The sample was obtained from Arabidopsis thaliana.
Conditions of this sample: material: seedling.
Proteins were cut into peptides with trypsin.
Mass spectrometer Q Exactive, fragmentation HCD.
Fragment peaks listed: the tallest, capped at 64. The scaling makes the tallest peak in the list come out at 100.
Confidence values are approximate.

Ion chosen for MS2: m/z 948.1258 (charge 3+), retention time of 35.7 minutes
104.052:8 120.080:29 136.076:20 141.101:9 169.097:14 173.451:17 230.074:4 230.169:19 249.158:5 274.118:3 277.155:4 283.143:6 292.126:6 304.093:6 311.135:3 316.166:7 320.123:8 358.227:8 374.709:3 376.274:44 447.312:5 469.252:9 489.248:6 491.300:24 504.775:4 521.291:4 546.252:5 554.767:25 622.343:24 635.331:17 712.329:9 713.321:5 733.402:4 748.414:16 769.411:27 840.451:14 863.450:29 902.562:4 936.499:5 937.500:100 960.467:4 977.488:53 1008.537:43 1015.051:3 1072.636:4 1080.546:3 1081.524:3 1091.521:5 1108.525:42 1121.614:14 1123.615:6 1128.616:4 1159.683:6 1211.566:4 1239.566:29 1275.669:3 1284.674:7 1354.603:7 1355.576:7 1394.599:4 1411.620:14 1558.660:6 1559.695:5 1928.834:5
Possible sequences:
1. [TMT6plex]-QYNLDNMMDGFYIAPAFMDK[TMT6plex] - 0.99
Precursor mass error: -0.9 ppm
Share of listed intensity explained: 80%
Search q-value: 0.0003
Annotated peaks: M immonium (104.052); F immonium (120.080); Y immonium (136.076); int AP-CO (141.101); int AP (169.097); whole tag (230.169); int YI-CO (249.158); int YI (277.155); int MDG (304.093); int PAF (316.166); int DGF (320.123); b1 (358.227); y1 (376.274); y6 2+ (469.252); y2 (491.300); y7 2+ (504.775); b2 (521.291); y3 (622.343); b3 (635.331); b4 (748.414); y4 (769.411); y5 (840.451); b5 (863.450); y6 (937.500); b6-NH3 (960.467); b6 (977.488); y7 (1008.537); b7 (1108.525); y8 (1121.614); a8 (1211.566); b8 (1239.566); y9 (1284.674); b9 (1354.603); b10-NH3 (1394.599); b10 (1411.620); b11 (1558.660)